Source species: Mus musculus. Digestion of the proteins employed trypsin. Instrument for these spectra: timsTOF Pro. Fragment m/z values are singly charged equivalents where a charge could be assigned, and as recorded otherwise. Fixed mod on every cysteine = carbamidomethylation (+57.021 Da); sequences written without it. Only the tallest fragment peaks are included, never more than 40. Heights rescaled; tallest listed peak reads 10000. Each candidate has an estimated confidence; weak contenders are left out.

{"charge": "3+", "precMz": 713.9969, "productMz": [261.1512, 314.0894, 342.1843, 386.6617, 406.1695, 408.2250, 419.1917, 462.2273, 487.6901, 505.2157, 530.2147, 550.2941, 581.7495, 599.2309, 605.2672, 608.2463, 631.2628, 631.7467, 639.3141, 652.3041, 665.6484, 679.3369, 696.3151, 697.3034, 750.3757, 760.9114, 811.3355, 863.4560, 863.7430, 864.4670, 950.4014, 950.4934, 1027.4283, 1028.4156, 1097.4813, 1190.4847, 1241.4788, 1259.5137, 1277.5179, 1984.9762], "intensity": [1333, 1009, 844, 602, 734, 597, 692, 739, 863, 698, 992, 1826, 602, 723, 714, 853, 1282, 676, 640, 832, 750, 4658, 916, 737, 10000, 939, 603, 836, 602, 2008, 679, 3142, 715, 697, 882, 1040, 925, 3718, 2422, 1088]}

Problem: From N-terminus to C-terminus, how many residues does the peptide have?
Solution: It has 19 residues.

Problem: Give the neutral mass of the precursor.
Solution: The expression (m/z − 1.00728) × 3 evaluates to 2138.969 Da.

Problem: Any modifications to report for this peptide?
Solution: No modifications to list.

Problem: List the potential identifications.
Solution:
  NKHMNADTDYSIAEAAFNK, 0.99

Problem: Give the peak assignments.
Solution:
261.15	y2
408.23	y3
550.29	y5
679.34	y6
750.38	y7
863.46	y8
950.49	y9
696.32	b6
811.34	b7
406.17	b7^2
1027.43	b9
1190.48	b10
1277.52	b11
462.23	y4-NH3
608.25	b5-NH3
505.22	b9-H2O^2
1259.51	b11-H2O
419.19	int(EAAF)

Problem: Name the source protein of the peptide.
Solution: Maltose/maltodextrin-binding periplasmic protein (malE, P0AEX9, Escherichia coli), residues 227 to 245.

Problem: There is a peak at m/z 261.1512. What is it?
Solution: The ion y2 accounts for m/z 261.1512: the last 2 residues (NK), charge 1+.